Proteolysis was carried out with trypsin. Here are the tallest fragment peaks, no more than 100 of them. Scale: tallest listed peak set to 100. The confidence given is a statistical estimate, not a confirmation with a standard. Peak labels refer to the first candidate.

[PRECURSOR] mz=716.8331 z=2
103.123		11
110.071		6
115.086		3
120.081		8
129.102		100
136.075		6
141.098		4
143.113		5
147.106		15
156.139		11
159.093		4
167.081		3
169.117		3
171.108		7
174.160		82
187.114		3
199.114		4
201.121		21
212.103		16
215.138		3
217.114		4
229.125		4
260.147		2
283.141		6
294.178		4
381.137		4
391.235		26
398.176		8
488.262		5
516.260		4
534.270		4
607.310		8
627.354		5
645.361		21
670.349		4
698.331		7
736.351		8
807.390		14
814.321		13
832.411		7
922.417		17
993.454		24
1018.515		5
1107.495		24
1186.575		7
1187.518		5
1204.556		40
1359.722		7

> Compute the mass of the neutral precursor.
Result 1431.652 Da; calc: (m/z − 1.00728) × 2.

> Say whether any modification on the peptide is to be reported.
Negative.

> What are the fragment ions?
{"y3 +PFK": 391.235, "y5 +TD": 607.310, "y6 +E": 736.351, "y7 +A": 807.390, "y8 +D": 922.417, "y9 +A": 993.454, "y10 +N": 1107.495, "y11 +P": 1204.556, "y1-H2O": 129.102, "y11-NH3": 1187.518, "a2": 201.121, "internal-PNA": 283.141, "immonium F": 120.081}

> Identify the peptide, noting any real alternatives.
DLPNADAETDPFK (prob. 99%)

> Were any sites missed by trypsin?
Zero missed sites.

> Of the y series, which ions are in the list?
y3, y5, y6, y7, y8, y9, y10 and y11.

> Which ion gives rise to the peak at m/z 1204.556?
m/z 1204.556 is labelled y11, which refers to the last 11 residues (PNADAETDPFK), charge 1+.